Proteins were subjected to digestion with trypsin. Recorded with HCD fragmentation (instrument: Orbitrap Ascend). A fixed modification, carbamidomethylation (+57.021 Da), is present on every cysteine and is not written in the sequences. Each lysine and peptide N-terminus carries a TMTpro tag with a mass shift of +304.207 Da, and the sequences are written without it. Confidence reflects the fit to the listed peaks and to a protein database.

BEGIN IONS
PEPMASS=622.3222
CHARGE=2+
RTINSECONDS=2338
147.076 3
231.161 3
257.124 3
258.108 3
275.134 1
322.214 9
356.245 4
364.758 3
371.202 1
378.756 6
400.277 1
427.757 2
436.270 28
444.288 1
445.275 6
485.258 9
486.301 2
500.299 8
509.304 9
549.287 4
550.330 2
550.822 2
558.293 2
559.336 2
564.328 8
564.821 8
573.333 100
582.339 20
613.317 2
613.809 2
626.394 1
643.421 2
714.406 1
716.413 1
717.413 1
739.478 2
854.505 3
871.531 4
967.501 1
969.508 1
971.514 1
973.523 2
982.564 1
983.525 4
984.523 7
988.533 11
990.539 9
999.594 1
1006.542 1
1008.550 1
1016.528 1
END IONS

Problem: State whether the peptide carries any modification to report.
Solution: Yes, record phosphorylation on S3.

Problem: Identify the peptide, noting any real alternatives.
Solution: RIS[Phospho]LDQQ, probability 0.98

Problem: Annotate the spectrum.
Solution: {"y1": 147.076, "y2-H2O": 257.124, "y2-NH3": 258.108, "y2": 275.134, "b4-H3PO4 2+": 378.756, "b5-H3PO4 2+": 436.270, "b5 2+": 485.258, "b6-H3PO4 2+": 500.299, "b6 2+": 549.287, "precursor-H3PO4 2+": 573.333, "precursor-H2O 2+": 613.317, "precursor-NH3 2+": 613.809, "b3-H3PO4": 643.421, "b5-H3PO4": 871.531, "b5": 969.508, "b6-H3PO4": 999.594}

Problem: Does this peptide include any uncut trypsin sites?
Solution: 1; cleavage was missed after R1.

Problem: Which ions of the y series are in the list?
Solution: y1 and y2.